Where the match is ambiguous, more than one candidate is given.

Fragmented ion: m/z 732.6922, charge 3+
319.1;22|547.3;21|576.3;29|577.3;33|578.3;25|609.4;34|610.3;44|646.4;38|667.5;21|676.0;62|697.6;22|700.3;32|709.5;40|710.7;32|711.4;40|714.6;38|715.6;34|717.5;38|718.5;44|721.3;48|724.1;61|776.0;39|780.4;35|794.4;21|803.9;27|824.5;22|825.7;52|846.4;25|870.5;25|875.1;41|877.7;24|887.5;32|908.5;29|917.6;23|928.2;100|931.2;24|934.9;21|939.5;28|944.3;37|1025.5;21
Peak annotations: 610.3 y4, 709.5 y5, 780.4 y6, 908.5 y7, 576.3 y10(2+), 676.0 y12(2+), 776.0 y14(2+), 825.7 y15(2+), 875.1 y16(2+), 939.5 y17(2+), 319.1 b3, 547.3 b5, 646.4 b6, 717.5 b7, 846.4 b8, 917.6 b9, 609.4 b12(2+), 794.4 b16(2+), 944.3 b18(2+), 1025.5 b19(2+), 934.9 b18-H2O(2+)
Suggested sequence: NGFEVVAEAENGAQAVEK(+43.01)YK
Probability correct: 90%
Other contenders: none close
Modifications: carbamylation on K18
Formula: C95H146N26O34
Share of listed intensity explained: 51%
Protein match: Chemotaxis protein CheY (cheY, P24072)
Protein positions: 25-44
Observed mass: 2195.055 Da
Residues the ladder does not order: N1-F3, N11-G12, E17-K18

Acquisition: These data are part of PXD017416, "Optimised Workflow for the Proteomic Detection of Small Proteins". Organism: Bacillus subtilis subsp. subtilis str. 168. Sample conditions: strain: 168 trp+; material: cells; extract: Lys-C digest; method: LTQ Orbitrap Elite, CID. Dissociation method: CID. The fragment scans are low resolution (about ±0.5 m/z).